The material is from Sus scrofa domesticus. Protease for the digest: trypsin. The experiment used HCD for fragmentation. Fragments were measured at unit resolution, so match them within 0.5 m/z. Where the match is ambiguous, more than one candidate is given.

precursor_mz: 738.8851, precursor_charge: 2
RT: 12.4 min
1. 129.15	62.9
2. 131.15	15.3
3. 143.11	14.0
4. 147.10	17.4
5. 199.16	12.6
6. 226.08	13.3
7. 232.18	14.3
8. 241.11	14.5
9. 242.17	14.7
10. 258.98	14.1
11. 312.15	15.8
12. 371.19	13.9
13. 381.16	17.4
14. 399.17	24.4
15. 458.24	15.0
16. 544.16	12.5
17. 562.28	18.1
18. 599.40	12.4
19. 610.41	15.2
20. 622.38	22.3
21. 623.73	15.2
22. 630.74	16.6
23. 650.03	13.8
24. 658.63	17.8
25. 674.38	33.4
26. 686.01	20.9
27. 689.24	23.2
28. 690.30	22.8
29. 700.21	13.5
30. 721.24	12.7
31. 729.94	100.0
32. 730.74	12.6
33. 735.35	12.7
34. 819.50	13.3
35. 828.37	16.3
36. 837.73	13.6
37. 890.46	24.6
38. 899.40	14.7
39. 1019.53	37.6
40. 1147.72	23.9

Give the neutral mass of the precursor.
1475.756 Da; that is (m/z − 1.00728) times 2.

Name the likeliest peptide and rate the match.
ESLQEAEKSEAKK (confidence 99%)

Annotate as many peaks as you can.
y1-18 = 129.15; y1 = 147.10; b2-18 = 199.16; b3-18 = 312.15; b4 = 458.24; y5 = 562.28; y11^2 = 630.74; y12^2 = 674.38; precursor-18^2 = 729.94; y7 = 819.50; y8 = 890.46; y9 = 1019.53; y10 = 1147.72